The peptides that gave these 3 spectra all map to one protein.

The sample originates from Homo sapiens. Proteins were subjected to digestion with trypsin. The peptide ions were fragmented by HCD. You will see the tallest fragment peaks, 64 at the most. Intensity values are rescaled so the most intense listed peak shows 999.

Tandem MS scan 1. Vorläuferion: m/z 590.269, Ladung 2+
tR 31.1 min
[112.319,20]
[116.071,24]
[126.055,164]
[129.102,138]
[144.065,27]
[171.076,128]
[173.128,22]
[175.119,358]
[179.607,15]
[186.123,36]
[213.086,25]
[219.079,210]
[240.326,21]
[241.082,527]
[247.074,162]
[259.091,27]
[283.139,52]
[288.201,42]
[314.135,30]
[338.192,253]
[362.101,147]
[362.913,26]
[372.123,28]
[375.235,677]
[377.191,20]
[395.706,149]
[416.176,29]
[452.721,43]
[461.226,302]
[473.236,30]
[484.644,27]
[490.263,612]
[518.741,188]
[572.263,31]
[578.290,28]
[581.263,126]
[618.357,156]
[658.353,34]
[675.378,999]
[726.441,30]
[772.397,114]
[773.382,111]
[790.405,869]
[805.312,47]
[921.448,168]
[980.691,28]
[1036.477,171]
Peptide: (+42.01)-TDMDGKDSIR (prob. 0.99)
Fragment matches: 175.12 y1 | 288.20 y2 | 375.24 y3 | 490.26 y4 | 618.36 y5 | 675.38 y6 | 338.19 y6 2+ | 790.41 y7 | 395.71 y7 2+ | 921.45 y8 | 461.23 y8 2+ | 1036.48 y9 | 518.74 y9 2+ | 144.07 b1 | 259.09 b2 | 473.24 y4-NH3 | 658.35 y6-NH3 | 772.40 y7-H2O | 773.38 y7-NH3 | 241.08 b2-H2O | 372.12 b3-H2O | 116.07 a1 | 581.26 precursor-H2O 2+ | 186.12 internal GK | 219.08 internal DM-CO | 247.07 internal DM | 362.10 internal DMD | 416.18 internal DGKD

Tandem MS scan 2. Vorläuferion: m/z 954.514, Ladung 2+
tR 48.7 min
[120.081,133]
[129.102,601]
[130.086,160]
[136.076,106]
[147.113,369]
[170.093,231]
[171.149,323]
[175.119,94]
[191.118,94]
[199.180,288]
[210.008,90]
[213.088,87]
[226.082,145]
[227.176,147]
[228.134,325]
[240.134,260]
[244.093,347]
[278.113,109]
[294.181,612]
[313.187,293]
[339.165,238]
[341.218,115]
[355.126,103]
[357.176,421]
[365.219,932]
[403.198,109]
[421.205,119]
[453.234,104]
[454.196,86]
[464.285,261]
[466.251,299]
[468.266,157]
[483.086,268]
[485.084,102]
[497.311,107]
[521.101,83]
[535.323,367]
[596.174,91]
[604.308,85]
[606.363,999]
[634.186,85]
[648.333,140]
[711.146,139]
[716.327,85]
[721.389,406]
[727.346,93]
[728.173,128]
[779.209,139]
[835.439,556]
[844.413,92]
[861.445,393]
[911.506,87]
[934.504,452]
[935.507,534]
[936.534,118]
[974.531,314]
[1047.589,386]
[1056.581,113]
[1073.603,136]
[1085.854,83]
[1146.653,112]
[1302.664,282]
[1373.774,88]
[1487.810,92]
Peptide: KEYGGLNVLVNN(+0.98)AAVAFK (prob. 0.98)
Fragment matches: 147.11 y1 | 294.18 y2 | 365.22 y3 | 464.29 y4 | 535.32 y5 | 606.36 y6 | 721.39 y7 | 835.44 y8 | 934.50 y9 | 1047.59 y10 | 1146.65 y11 | 1373.77 y13 | 1487.81 y15 | 421.21 b3 | 648.33 b6 | 861.45 b8 | 974.53 b9 | 1073.60 b10 | 1302.66 b12 | 129.10 y1-H2O | 130.09 y1-NH3 | 240.13 b2-H2O | 403.20 b3-H2O | 844.41 b8-NH3 | 1056.58 b10-NH3 | 228.13 internal LN | 278.11 internal YGG | 313.19 internal AAVA | 357.18 internal N(+0.98)AAV | 120.08 imm. F | 136.08 imm. Y | 935.51 y9 M+1

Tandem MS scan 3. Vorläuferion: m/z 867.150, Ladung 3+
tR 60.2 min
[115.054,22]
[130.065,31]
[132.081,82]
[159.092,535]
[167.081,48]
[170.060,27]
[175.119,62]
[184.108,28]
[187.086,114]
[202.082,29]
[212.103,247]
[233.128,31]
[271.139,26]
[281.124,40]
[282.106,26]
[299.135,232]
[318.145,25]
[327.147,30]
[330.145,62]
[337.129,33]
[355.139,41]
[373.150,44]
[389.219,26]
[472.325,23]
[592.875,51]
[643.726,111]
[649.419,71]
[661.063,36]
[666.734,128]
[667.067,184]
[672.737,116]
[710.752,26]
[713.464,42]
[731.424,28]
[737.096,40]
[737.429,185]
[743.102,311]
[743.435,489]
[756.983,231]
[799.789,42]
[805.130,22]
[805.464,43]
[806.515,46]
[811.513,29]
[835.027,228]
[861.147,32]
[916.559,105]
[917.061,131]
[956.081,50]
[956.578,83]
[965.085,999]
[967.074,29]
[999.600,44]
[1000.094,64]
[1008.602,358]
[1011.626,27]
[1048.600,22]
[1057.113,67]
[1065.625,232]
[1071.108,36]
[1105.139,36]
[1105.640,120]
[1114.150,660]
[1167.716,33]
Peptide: EGWPNSPYGVSKLGVTVLSRILAR (prob. 0.99)
Fragment matches: 175.12 y1 | 472.33 y4 | 592.88 y11 2+ | 649.42 y12 2+ | 713.46 y13 2+ | 756.98 y14 2+ | 806.52 y15 2+ | 835.03 y16 2+ | 916.56 y17 2+ | 965.09 y18 2+ | 1008.60 y19 2+ | 1065.63 y20 2+ | 1114.15 y21 2+ | 743.10 y21 3+ | 805.13 y22 3+ | 373.15 b3 | 811.51 y7-NH3 | 1011.63 y9-NH3 | 1167.72 y11-NH3 | 956.08 y18-H2O 2+ | 956.58 y18-NH3 2+ | 999.60 y19-H2O 2+ | 1000.09 y19-NH3 2+ | 1057.11 y20-NH3 2+ | 1105.14 y21-H2O 2+ | 1105.64 y21-NH3 2+ | 355.14 b3-H2O | 861.15 precursor-H2O 3+ | 184.11 internal PN-CO | 202.08 internal NS | 212.10 internal PN | 281.12 internal PNS-H2O | 299.14 internal PNS | 318.15 internal PYG | 159.09 imm. W | 743.44 y21 3+ M+1 | 805.46 y22 3+ M+1 | 917.06 y17 2+ M+1

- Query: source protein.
  Carbonyl reductase [NADPH] 3 (CBR3, O75828).

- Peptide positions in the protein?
  KEYGGLNVLVNNAAVAFK (79-96), EGWPNSPYGVSKLGVTVLSRILAR (187-210), TDMDGKDSIR (233-242).

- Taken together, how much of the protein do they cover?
  Residues covered: 52; residues in the protein: 277; coverage: 19%.